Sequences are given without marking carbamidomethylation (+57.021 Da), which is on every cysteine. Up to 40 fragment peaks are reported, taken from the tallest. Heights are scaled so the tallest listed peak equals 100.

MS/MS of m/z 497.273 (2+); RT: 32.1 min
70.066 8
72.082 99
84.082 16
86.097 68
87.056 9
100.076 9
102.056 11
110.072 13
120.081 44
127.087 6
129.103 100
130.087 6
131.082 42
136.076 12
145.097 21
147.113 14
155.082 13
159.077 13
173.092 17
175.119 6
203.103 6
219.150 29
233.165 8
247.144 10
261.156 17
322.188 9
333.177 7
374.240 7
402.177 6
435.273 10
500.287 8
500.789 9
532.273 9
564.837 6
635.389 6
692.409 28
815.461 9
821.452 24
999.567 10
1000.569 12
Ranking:
  ATEGSIIFR: 99%
Molecular formula: C44H72N12O14
Backbone bonds with an ion: 6 of 8
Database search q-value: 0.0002
Source protein: High-affinity branched-chain amino acid transport ATP-binding protein (livF, A0A6L9JNE1)
Location: 53-61
Labelled peaks: 86.097 imm(L/I); 120.081 imm(F); 692.409 y6; 821.452 y7; 145.097 a2; 173.092 b2; 155.082 b2-H2O; 102.056 imm(E); 435.273 y3; 322.188 y2; 374.240 internal-IIF; 175.119 y1; 635.389 y5

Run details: The sample is from Photorhabdus laumondii. Cell pellets lysed in deoxycholate buffer, reduced with TCEP, alkylated with chloroacetamide, trypsin digested, desalted on C18 spin columns; nanoLC C18 30 min gradient on Q Exactive Plus, label-free quantification. For digestion, trypsin was used.